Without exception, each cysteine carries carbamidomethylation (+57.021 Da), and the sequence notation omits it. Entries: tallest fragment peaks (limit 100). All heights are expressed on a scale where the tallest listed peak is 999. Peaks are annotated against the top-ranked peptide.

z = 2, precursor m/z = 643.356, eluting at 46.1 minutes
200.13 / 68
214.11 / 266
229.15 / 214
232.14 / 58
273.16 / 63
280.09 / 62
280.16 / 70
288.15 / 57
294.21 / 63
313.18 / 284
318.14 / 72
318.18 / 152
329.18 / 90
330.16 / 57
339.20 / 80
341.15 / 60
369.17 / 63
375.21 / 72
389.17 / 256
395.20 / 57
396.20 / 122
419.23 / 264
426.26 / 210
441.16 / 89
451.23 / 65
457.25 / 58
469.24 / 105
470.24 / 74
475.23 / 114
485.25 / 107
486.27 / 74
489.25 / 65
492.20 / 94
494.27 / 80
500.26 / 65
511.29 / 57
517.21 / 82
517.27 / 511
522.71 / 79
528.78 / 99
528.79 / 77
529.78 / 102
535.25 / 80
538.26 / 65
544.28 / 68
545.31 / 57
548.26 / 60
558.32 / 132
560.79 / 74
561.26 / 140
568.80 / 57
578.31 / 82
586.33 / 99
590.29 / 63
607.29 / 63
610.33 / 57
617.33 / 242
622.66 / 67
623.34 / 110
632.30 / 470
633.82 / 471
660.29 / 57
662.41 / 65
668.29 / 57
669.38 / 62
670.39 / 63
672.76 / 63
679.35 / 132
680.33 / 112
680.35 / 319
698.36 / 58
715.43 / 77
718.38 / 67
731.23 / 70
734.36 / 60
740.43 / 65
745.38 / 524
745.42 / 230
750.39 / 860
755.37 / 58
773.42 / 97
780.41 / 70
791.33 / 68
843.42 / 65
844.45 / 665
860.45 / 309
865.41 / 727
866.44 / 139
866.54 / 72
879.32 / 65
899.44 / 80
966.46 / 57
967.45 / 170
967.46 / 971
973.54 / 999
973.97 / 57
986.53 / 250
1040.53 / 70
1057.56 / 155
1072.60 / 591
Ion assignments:
229.15	y2+
617.33	y6+
745.42	y7+
860.45	y8+
973.54	y9+
1072.60	y10+
586.33	y11++
426.26	b4+
986.53	b9+
1057.56	b10+
339.20	y4-H2O+
843.42	y8-NH3+
375.21	b7-NH3++
485.25	b9-NH3++
1040.53	b10-NH3+
Rank 1: NVVLDKPYGAPL
Estimated confidence: 99%
Mods: none
Chemical formula: C60H96N14O17
Calculated mass: 1284.7078 Da
Intensity explained: 23%
Bonds covered: 8 of 11
Observed mass: 1284.697 Da

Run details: Proteolysis: trypsin.